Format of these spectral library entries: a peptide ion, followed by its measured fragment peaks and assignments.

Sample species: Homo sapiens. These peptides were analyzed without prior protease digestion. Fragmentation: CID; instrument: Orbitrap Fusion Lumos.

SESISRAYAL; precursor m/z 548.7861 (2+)
<peaks>
151.071=10
178.245=4
178.250=16
178.260=100
189.087=1 "a2"
203.139=3 "y2"
217.082=2 "b2"
303.145=3
304.149=3
399.186=1 "b4-H2O"
418.877=3
431.743=3 "y8-H2O^2"
435.271=6
448.792=3
465.227=2
469.239=3
474.233=9 "b9-H2O^2"
482.782=1
483.239=10 "b9^2"
489.712=3
491.788=3
494.773=4
495.021=3
495.256=1
504.214=3
504.257=3
507.877=5
508.080=3
511.281=4
511.481=3
513.255=2
525.778=1
526.809=4
530.203=1
530.270=5
530.971=2
531.190=1
531.267=18
532.490=1
532.690=1
534.330=2
626.968=2
638.848=7
639.096=7
649.092=1
650.326=1
660.333=3 "b6"
680.375=5 "y6"
716.379=1
717.962=2
731.368=3 "b7"
764.419=1
793.454=1 "y7"
827.509=1
880.485=6 "y8"
894.432=17 "b8"
902.474=1
920.494=1
965.468=5 "b9"
</peaks>
Match probability: 0.99